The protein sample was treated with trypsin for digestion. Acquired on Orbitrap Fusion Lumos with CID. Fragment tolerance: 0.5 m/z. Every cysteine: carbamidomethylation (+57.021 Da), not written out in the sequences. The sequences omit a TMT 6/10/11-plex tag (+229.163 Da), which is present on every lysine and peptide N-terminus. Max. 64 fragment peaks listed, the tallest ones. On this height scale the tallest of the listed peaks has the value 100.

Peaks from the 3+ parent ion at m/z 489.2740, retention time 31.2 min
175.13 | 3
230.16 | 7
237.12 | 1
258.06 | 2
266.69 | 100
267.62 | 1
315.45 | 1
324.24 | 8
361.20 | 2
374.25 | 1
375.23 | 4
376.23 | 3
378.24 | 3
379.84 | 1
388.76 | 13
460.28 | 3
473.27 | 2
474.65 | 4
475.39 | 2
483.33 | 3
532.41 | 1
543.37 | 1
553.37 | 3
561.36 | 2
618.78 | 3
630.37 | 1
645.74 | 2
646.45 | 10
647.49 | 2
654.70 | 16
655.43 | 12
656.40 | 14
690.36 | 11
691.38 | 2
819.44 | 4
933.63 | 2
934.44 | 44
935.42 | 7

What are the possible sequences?
M[Oxidation]LAEEDKR
Reliability: 0.99

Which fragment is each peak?
175.13 (y1), 266.69 (y2 2+), 324.24 (y3 2+), 388.76 (y4 2+), 483.33 (prec-H2O 3+), 532.41 (y2), 561.36 (b3), 646.45 (b7 2+), 690.36 (b4), 691.38 (b4 isotope), 819.44 (b5), 934.44 (b6), 935.42 (b6 isotope)

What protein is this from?
Golgin subfamily A member 4 (GOLGA4, Q13439), residues 1162 to 1169.

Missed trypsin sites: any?
1 (after K7).